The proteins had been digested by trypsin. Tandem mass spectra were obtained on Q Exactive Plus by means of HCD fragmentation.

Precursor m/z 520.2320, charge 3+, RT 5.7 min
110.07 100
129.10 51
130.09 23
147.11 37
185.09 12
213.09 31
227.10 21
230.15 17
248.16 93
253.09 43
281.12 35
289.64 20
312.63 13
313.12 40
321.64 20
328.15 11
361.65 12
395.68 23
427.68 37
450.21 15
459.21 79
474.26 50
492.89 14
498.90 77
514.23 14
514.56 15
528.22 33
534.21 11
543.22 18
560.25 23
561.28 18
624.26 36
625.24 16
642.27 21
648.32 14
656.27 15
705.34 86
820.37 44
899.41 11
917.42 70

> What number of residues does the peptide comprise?
Length: 14 residues.

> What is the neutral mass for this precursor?
1557.674 Da, the result of (m/z minus 1.00728) times 3.

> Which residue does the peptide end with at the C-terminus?
It is lysine (K).

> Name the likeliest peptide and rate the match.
{"HDM(ox)KNPDGSSPETK": 0.99}

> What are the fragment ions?
y(1) = 147.11, y(2) = 248.16, y(4) = 474.26, y(6) = 648.32, y(7) = 705.34, y(8) = 820.37, y(9) = 917.42, y(9)^2 = 459.21, b(2) = 253.09, b(4) = 528.22, b(5) = 642.27, b(5)^2 = 321.64, b(7)^2 = 427.68, b(10)^2 = 543.22, b(12)^2 = 656.27, y(1)-H2O = 129.10, y(1)-NH3 = 130.09, y(2)-H2O = 230.15, y(9)-H2O = 899.41, y(9)-H2O^2 = 450.21, b(5)-H2O = 624.26, b(5)-NH3 = 625.24, b(5)-H2O^2 = 312.63, b(5)-NH3^2 = 313.12, b(6)-NH3^2 = 361.65, b(10)-H2O^2 = 534.21, parent-CH4SO^3 = 498.90, parent-H2O^3 = 514.23, parent-NH3^3 = 514.56, internal SP = 185.09, internal PD = 213.09, internal PE = 227.10, internal PET = 328.15, Imm-H = 110.07

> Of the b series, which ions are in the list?
b2, b4, b5, b7, b10 and b12.

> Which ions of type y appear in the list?
y1, y2, y4, y6, y7, y8 and y9.